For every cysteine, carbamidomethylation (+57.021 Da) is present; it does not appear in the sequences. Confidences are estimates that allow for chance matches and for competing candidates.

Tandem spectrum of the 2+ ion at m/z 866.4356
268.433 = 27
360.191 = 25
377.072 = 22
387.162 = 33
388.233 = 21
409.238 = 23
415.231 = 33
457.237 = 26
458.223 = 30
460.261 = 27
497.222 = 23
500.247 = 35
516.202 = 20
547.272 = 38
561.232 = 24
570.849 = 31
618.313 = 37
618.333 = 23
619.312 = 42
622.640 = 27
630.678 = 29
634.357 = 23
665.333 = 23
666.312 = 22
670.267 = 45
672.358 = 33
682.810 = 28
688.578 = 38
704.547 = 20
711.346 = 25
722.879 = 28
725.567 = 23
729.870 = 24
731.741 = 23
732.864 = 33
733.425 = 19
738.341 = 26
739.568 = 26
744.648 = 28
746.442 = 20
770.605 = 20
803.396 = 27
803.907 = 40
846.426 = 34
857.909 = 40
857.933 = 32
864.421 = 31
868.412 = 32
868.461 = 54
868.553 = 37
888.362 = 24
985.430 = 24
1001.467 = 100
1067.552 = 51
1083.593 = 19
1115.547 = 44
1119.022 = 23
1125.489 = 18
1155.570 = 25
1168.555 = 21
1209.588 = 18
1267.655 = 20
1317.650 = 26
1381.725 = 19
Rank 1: PGLFSYAQHIASIDGR - strong, 85%
PTMs: none | Molecular formula: C78H118N22O23 | Theoretical neutral mass: 1730.8740 Da | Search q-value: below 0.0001 | Observed mass: 1730.857 Da | Specificity: one end was not made by the enzyme
Identified fragments:
* 415.231 = b4
* 618.313 = y6
* 665.333 = b6
* 732.864 = y13++
* 857.933 = precursor-NH3++
* 864.421 = b8
* 868.461 = y8
* 1001.467 = b9
* 1067.552 = y10
* 1317.650 = y12

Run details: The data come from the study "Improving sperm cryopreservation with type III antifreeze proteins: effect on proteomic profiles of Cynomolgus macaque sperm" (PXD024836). Experimental condition: organism: Macaca fascicularis; material: sperm. Peptides were generated by digestion with trypsin. Spectra from timsTOF Pro.